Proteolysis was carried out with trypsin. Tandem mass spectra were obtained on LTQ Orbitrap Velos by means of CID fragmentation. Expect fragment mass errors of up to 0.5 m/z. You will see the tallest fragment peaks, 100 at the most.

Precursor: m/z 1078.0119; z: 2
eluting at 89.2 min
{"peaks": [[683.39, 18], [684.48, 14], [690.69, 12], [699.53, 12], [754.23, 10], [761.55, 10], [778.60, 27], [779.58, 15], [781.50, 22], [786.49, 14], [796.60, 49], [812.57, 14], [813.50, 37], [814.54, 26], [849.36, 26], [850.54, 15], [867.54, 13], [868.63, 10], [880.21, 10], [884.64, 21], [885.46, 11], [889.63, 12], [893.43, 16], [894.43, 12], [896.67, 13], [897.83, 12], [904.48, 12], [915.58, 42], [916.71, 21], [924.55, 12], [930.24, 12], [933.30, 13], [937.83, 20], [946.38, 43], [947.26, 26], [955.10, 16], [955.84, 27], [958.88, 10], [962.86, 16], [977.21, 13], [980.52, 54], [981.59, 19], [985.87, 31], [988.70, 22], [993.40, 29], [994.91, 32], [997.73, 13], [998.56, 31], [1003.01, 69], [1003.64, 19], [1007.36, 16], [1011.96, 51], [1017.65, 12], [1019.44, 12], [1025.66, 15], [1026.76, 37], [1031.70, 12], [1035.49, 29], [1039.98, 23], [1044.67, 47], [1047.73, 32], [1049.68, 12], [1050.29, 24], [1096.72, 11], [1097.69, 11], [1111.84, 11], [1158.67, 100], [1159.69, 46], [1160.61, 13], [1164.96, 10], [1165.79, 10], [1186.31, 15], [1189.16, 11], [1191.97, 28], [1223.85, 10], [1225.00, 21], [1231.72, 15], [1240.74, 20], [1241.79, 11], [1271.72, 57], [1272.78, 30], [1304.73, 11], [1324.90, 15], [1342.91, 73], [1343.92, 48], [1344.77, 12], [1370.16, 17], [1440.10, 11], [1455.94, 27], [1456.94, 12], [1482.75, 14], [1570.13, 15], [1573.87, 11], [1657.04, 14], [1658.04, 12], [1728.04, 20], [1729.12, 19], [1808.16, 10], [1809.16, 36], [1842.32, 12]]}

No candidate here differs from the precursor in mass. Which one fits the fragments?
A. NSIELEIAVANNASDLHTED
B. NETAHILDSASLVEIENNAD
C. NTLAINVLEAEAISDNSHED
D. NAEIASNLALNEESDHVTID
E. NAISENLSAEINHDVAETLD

Best fit: D

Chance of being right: 99%
Annotated peaks:
m/z 683.39: b7-NH3
m/z 699.53: y6
m/z 786.49: y7
m/z 796.60: b8-NH3
m/z 813.50: b8
m/z 867.54: b9-NH3
m/z 884.64: b9
m/z 885.46: b9 iso1
m/z 915.58: y8
m/z 916.71: y8 iso1
m/z 985.87: y18²⁺
m/z 997.73: b10
m/z 1044.67: y9
m/z 1111.84: b11
m/z 1158.67: y10
m/z 1159.69: y10 iso1
m/z 1240.74: b12
m/z 1241.79: b12 iso1
m/z 1271.72: y11
m/z 1272.78: y11 iso1
m/z 1342.91: y12
m/z 1343.92: y12 iso1
m/z 1455.94: y13
m/z 1657.04: y15
m/z 1658.04: y15 iso1
m/z 1728.04: y16
m/z 1729.12: y16 iso1